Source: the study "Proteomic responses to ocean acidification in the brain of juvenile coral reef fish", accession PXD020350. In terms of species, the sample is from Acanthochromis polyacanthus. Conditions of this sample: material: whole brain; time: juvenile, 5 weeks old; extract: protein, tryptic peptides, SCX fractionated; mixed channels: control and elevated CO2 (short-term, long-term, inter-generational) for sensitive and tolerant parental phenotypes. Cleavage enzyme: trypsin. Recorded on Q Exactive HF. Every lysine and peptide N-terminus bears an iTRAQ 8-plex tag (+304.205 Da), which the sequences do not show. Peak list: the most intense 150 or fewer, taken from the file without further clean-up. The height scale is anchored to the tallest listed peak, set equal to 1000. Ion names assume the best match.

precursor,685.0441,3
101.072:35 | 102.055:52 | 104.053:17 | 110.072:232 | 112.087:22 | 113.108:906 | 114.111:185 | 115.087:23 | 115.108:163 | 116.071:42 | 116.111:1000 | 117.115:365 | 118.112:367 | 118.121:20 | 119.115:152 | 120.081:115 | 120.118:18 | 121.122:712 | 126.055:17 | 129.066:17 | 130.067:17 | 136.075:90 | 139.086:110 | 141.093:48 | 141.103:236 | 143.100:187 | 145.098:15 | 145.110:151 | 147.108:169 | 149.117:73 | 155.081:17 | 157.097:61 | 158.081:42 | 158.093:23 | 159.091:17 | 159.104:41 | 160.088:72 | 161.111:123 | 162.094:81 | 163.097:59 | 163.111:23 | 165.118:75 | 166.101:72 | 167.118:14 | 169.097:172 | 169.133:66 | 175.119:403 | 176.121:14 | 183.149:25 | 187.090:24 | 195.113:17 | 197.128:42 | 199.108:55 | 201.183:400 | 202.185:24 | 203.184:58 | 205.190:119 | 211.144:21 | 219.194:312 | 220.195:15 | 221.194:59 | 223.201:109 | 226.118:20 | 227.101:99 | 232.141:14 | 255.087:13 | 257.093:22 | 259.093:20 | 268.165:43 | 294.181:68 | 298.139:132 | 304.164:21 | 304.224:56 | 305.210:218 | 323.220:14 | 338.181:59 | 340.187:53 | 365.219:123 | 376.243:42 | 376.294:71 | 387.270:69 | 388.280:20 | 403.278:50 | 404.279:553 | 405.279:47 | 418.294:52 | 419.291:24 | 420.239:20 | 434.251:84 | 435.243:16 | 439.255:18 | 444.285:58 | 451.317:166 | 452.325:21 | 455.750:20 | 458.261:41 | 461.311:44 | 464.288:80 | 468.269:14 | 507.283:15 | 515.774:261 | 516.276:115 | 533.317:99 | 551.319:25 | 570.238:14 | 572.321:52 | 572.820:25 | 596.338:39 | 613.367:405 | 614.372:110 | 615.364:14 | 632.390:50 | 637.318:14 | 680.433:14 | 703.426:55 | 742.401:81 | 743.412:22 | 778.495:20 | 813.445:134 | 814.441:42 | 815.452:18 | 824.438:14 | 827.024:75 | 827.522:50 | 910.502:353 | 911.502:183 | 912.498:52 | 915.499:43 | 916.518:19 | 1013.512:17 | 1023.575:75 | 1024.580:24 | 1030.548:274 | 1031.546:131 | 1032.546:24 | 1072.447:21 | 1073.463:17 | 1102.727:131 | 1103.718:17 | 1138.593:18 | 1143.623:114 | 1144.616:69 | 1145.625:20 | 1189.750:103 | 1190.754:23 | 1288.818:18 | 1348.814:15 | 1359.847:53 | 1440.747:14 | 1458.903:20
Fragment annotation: {"175.119": "y1", "387.270": "y3", "613.367": "y5", "742.401": "y6", "813.445": "y7", "910.502": "y8", "455.750": "y8++", "1023.575": "y9", "1138.593": "y10", "461.311": "b1", "915.499": "b5", "458.261": "b5++", "1030.548": "b6", "515.774": "b6++", "1143.623": "b7", "572.321": "b7++", "1440.747": "b10", "158.093": "y1-NH3", "596.338": "y5-NH3", "1013.512": "b6-NH3", "298.139": "internal PAE", "340.187": "internal PLE", "439.255": "internal PELV", "570.238": "internal PLEDD", "637.318": "internal PAEPEL", "102.055": "imm. E", "112.087": "imm. R-NH3", "305.210": "tag ion", "113.108": "tag reporter", "114.111": "tag reporter", "115.108": "tag reporter", "116.111": "tag reporter", "117.115": "tag reporter", "118.112": "tag reporter", "118.121": "tag reporter", "119.115": "tag reporter", "120.118": "tag reporter", "121.122": "tag reporter", "176.121": "y1 isotope", "516.276": "b6++ isotope", "572.820": "b7++ isotope", "614.372": "y5 isotope", "911.502": "y8 isotope", "912.498": "y8 2nd isotope", "1024.580": "y9 isotope", "1031.546": "b6 isotope", "1032.546": "b6 2nd isotope"}
Proposed peptide: RPLEDDLPAEPELVR 0.99
Mass error: -2.6 ppm
Explained intensity: 53%
Backbone bonds with an ion: 9 of 14
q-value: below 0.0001
From protein: Hydroxymethylglutaryl-CoA synthase (A0A3Q1GFW6)
Location: 470-484
Order not fixed by the main ion series: P2-D5, P11-E12, L13-V14